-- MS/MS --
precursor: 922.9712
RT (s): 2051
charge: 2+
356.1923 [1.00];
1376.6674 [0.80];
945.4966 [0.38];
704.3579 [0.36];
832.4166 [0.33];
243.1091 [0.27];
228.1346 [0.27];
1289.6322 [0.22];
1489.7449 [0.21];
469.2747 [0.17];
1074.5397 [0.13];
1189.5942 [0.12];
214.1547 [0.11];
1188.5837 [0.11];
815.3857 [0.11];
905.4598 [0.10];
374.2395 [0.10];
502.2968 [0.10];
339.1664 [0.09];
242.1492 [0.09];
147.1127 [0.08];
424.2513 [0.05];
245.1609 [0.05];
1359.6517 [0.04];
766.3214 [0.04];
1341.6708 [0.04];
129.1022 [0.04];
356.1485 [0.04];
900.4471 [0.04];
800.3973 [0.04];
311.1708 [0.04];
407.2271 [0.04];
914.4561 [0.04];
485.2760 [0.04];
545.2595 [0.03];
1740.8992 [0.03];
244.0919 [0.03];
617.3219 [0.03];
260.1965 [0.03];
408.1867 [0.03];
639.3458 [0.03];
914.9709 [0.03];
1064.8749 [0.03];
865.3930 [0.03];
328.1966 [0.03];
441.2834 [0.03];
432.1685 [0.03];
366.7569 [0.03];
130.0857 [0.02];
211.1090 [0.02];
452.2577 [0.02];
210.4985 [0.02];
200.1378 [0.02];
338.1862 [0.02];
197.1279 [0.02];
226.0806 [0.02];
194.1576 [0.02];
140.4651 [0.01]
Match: INQISTNEIQSDQNLK, 99%
Modified residues: none; Elemental formula: C76H129N23O30; Mass error: +0.2 ppm; Matched intensity: 89%; Taxon: Homo sapiens; Neutral mass: 1843.928 Da; Stretches of unproven order: I1-N2
Fragment ions: 356.1923 -> b3 | 1376.6674 -> y12 | 945.4966 -> y8 | 704.3579 -> y6 | 832.4166 -> y7 | 243.1091 -> internal NQ | 228.1346 -> b2 | 1289.6322 -> y11 | 1489.7449 -> y13 | 469.2747 -> b4 | 1074.5397 -> y9 | 1189.5942 -> y10 M+1 | 214.1547 -> internal QI-CO | 1188.5837 -> y10 | 815.3857 -> y7-NH3 | 374.2395 -> y3 | 502.2968 -> y4 | 339.1664 -> b3-NH3 | 242.1492 -> internal QI | 147.1127 -> y1 | 1359.6517 -> y12-NH3 | 129.1022 -> y1-H2O | 900.4471 -> b8 | 800.3973 -> y14-H2O(2+) | 914.4561 -> p-NH3(2+) | 485.2760 -> y4-NH3 | 244.0919 -> internal NE | 617.3219 -> y5 | 260.1965 -> y2 | 639.3458 -> b6-H2O | 328.1966 -> a3 | 441.2834 -> a4 | 432.1685 -> internal STNE | 130.0857 -> y1-NH3 | 211.1090 -> b2-NH3 | 200.1378 -> a2 | 338.1862 -> b3-H2O | 226.0806 -> internal NE-H2O

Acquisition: This sample is of Homo sapiens origin. Fragmentation by HCD.